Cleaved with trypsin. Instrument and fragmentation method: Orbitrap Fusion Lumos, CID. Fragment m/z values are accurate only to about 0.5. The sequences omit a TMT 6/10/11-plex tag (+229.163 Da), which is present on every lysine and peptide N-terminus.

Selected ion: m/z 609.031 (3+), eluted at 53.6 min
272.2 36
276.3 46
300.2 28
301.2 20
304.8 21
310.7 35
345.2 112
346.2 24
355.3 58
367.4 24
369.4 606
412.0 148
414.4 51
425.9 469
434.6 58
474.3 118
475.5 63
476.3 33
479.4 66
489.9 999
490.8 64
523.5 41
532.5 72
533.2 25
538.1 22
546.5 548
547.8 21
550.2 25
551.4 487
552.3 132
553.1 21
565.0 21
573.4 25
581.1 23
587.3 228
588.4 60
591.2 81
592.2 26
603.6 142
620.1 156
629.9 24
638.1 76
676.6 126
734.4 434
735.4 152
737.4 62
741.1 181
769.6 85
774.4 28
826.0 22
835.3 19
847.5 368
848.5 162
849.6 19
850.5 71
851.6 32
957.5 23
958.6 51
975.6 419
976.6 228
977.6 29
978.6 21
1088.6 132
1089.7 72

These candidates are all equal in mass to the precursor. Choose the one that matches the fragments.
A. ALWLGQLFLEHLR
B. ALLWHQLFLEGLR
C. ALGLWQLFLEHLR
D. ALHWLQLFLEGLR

ALHWLQLFLEGLR, candidate D. Matched fragment ions of the b and y series: 4 for A, 19 for B, 4 for C and 25 for D.

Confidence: 99%
Peak labels: 345.2 y3+ +GLR | 474.3 y4+ +E | 587.3 y5+ +L | 734.4 y6+ +F | 847.5 y7+ +L | 975.6 y8+ +Q | 1088.6 y9+ +L | 638.1 y10++ +W | 301.2 b1+ +A | 414.4 b2+ +L | 551.4 b3+ +H | 276.3 b3++ | 737.4 b4+ +W | 369.4 b4++ | 850.5 b5+ +L | 425.9 b5++ | 489.9 b6++ +Q | 546.5 b7++ +L | 620.1 b8++ +F | 676.6 b9++ +L | 741.1 b10++ +E | 769.6 b11++ +G | 826.0 b12++ +L | 957.5 y8-H2O+ | 552.3 b3+ M+1 | 588.4 y5+ M+1 | 735.4 y6+ M+1 | 848.5 y7+ M+1 | 851.6 b5+ M+1 | 976.6 y8+ M+1 | 1089.7 y9+ M+1